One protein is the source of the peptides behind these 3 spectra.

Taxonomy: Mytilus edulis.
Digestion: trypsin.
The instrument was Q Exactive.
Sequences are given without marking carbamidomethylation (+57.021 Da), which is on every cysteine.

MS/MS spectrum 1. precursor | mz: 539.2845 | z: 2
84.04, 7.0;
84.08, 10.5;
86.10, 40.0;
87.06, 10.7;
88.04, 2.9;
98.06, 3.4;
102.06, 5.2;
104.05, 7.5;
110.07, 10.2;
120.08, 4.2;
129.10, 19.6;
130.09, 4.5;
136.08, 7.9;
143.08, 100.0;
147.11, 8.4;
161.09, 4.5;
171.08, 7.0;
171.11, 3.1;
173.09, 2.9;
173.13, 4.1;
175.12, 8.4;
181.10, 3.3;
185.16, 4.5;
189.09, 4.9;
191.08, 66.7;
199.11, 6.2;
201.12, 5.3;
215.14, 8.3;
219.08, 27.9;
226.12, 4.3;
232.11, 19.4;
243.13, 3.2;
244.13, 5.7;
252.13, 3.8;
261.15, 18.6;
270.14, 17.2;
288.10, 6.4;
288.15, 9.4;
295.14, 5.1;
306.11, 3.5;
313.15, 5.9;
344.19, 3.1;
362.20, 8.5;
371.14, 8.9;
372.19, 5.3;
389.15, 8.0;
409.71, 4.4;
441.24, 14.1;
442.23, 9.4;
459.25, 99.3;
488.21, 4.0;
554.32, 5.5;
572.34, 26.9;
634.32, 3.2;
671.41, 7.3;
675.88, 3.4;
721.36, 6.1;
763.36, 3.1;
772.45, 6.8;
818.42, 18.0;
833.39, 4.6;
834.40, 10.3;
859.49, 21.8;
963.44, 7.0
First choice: SMSTVIPTNK
Est. probability: 99%
Assignments:
84.04, 7.0 <?>;
84.08, 10.5 <immonium K-NH3>;
86.10, 40.0 <immonium L/I>;
87.06, 10.7 <immonium N>;
88.04, 2.9 <?>;
98.06, 3.4 <?>;
102.06, 5.2 <?>;
104.05, 7.5 <immonium M>;
110.07, 10.2 <?>;
120.08, 4.2 <?>;
129.10, 19.6 <y1-H2O>;
130.09, 4.5 <y1-NH3>;
136.08, 7.9 <?>;
143.08, 100.0 <?>;
147.11, 8.4 <y1>;
161.09, 4.5 <ST-CO internal>;
171.08, 7.0 <ST-H2O internal>;
171.11, 3.1 <PT-CO internal>;
173.09, 2.9 <?>;
173.13, 4.1 <TV-CO internal>;
175.12, 8.4 <?>;
181.10, 3.3 <PT-H2O internal>;
185.16, 4.5 <?>;
189.09, 4.9 <ST internal>;
191.08, 66.7 <a2>;
199.11, 6.2 <PT internal>;
201.12, 5.3 <TV internal>;
215.14, 8.3 <?>;
219.08, 27.9 <b2>;
226.12, 4.3 <?>;
232.11, 19.4 <?>;
243.13, 3.2 <?>;
244.13, 5.7 <y2-NH3>;
252.13, 3.8 <?>;
261.15, 18.6 <y2>;
270.14, 17.2 <STV-H2O internal>;
288.10, 6.4 <b3-H2O>;
288.15, 9.4 <STV internal>;
295.14, 5.1 <PTN-H2O internal>;
306.11, 3.5 <b3>;
313.15, 5.9 <PTN internal>;
344.19, 3.1 <y3-H2O>;
362.20, 8.5 <y3>;
371.14, 8.9 <?>;
372.19, 5.3 <?>;
389.15, 8.0 <b4-H2O>;
409.71, 4.4 <?>;
441.24, 14.1 <y4-H2O>;
442.23, 9.4 <y4-NH3>;
459.25, 99.3 <y4>;
488.21, 4.0 <b5-H2O>;
554.32, 5.5 <y5-H2O>;
572.34, 26.9 <y5>;
634.32, 3.2 <?>;
671.41, 7.3 <y6>;
675.88, 3.4 <?>;
721.36, 6.1 <?>;
763.36, 3.1 <?>;
772.45, 6.8 <y7>;
818.42, 18.0 <?>;
833.39, 4.6 <?>;
834.40, 10.3 <?>;
859.49, 21.8 <y8>;
963.44, 7.0 <?>

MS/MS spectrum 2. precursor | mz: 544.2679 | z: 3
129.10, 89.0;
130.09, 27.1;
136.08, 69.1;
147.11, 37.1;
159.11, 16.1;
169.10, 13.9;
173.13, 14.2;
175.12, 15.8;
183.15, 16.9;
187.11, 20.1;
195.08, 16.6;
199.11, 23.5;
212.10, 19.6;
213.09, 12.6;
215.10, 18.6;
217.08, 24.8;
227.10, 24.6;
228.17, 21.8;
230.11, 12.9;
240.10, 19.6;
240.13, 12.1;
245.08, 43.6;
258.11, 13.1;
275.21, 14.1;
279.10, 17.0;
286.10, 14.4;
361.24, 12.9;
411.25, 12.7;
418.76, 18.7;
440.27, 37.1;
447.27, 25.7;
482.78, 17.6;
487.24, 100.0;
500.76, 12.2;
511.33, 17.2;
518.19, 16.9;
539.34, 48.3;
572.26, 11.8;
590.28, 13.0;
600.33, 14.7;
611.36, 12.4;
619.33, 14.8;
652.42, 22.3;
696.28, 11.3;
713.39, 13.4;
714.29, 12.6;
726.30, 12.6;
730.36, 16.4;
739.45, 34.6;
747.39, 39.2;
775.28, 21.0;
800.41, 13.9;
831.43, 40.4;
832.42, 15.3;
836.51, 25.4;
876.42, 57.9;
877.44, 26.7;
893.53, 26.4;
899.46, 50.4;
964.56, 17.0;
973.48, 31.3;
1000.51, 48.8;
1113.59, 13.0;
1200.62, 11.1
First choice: VDESSLTGESDHVKK
Est. probability: 99%
Assignments:
129.10, 89.0 <y1-H2O>;
130.09, 27.1 <y1-NH3>;
136.08, 69.1 <?>;
147.11, 37.1 <y1>;
159.11, 16.1 <?>;
169.10, 13.9 <?>;
173.13, 14.2 <?>;
175.12, 15.8 <?>;
183.15, 16.9 <?>;
187.11, 20.1 <a2>;
195.08, 16.6 <?>;
199.11, 23.5 <?>;
212.10, 19.6 <?>;
213.09, 12.6 <?>;
215.10, 18.6 <b2>;
217.08, 24.8 <?>;
227.10, 24.6 <?>;
228.17, 21.8 <?>;
230.11, 12.9 <?>;
240.10, 19.6 <?>;
240.13, 12.1 <?>;
245.08, 43.6 <?>;
258.11, 13.1 <?>;
275.21, 14.1 <y2>;
279.10, 17.0 <?>;
286.10, 14.4 <?>;
361.24, 12.9 <?>;
411.25, 12.7 <?>;
418.76, 18.7 <?>;
440.27, 37.1 <?>;
447.27, 25.7 <?>;
482.78, 17.6 <?>;
487.24, 100.0 <?>;
500.76, 12.2 <y9 2+>;
511.33, 17.2 <y4>;
518.19, 16.9 <?>;
539.34, 48.3 <?>;
572.26, 11.8 <?>;
590.28, 13.0 <?>;
600.33, 14.7 <?>;
611.36, 12.4 <?>;
619.33, 14.8 <?>;
652.42, 22.3 <?>;
696.28, 11.3 <?>;
713.39, 13.4 <y6>;
714.29, 12.6 <?>;
726.30, 12.6 <?>;
730.36, 16.4 <?>;
739.45, 34.6 <?>;
747.39, 39.2 <?>;
775.28, 21.0 <?>;
800.41, 13.9 <?>;
831.43, 40.4 <?>;
832.42, 15.3 <?>;
836.51, 25.4 <?>;
876.42, 57.9 <?>;
877.44, 26.7 <?>;
893.53, 26.4 <?>;
899.46, 50.4 <y8>;
964.56, 17.0 <?>;
973.48, 31.3 <?>;
1000.51, 48.8 <y9>;
1113.59, 13.0 <y10>;
1200.62, 11.1 <y11>

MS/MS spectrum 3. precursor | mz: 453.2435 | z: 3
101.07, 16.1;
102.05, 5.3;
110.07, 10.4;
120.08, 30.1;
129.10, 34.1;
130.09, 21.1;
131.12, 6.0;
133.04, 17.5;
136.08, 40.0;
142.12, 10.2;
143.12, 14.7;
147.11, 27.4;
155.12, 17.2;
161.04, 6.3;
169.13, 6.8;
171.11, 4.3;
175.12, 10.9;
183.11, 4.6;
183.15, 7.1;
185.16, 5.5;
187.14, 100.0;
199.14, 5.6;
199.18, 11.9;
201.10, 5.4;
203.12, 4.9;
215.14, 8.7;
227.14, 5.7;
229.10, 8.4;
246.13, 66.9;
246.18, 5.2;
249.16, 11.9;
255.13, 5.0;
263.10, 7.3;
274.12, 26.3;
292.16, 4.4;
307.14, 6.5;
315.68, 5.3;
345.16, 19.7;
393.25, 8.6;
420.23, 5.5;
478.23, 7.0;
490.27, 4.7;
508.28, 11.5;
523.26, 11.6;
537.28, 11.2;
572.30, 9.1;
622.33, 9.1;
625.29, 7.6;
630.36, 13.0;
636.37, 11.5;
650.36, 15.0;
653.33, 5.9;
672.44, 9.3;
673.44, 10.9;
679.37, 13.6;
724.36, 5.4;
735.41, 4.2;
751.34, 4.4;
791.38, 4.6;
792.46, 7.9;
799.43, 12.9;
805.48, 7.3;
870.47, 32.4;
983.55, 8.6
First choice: TICLAYKDFVK
Est. probability: 99%
Assignments:
101.07, 16.1 <?>;
102.05, 5.3 <?>;
110.07, 10.4 <?>;
120.08, 30.1 <immonium F>;
129.10, 34.1 <y1-H2O>;
130.09, 21.1 <y1-NH3>;
131.12, 6.0 <?>;
133.04, 17.5 <immonium C(cam)>;
136.08, 40.0 <immonium Y>;
142.12, 10.2 <?>;
143.12, 14.7 <?>;
147.11, 27.4 <y1>;
155.12, 17.2 <?>;
161.04, 6.3 <?>;
169.13, 6.8 <?>;
171.11, 4.3 <?>;
175.12, 10.9 <?>;
183.11, 4.6 <?>;
183.15, 7.1 <?>;
185.16, 5.5 <?>;
187.14, 100.0 <a2>;
199.14, 5.6 <?>;
199.18, 11.9 <?>;
201.10, 5.4 <?>;
203.12, 4.9 <?>;
215.14, 8.7 <b2>;
227.14, 5.7 <?>;
229.10, 8.4 <?>;
246.13, 66.9 <y4-NH3 2+>;
246.18, 5.2 <y2>;
249.16, 11.9 <?>;
255.13, 5.0 <?>;
263.10, 7.3 <DF internal>;
274.12, 26.3 <IC internal>;
292.16, 4.4 <YK internal>;
307.14, 6.5 <?>;
315.68, 5.3 <?>;
345.16, 19.7 <CLA internal>;
393.25, 8.6 <y3>;
420.23, 5.5 <?>;
478.23, 7.0 <AYKD internal>;
490.27, 4.7 <y4-H2O>;
508.28, 11.5 <y4>;
523.26, 11.6 <?>;
537.28, 11.2 <?>;
572.30, 9.1 <y9 2+>;
622.33, 9.1 <?>;
625.29, 7.6 <?>;
630.36, 13.0 <?>;
636.37, 11.5 <y5>;
650.36, 15.0 <?>;
653.33, 5.9 <?>;
672.44, 9.3 <?>;
673.44, 10.9 <?>;
679.37, 13.6 <?>;
724.36, 5.4 <?>;
735.41, 4.2 <?>;
751.34, 4.4 <?>;
791.38, 4.6 <?>;
792.46, 7.9 <?>;
799.43, 12.9 <y6>;
805.48, 7.3 <?>;
870.47, 32.4 <y7>;
983.55, 8.6 <y8>

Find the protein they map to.
Calcium-transporting ATPase (MEDL_42042, A0A8S3TCB2).

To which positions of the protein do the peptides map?
VDESSLTGESDHVKK (223-237), SMSTVIPTNK (593-602), TICLAYKDFVK (655-665).

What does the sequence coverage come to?
They cover 36 of 972 residues (4%).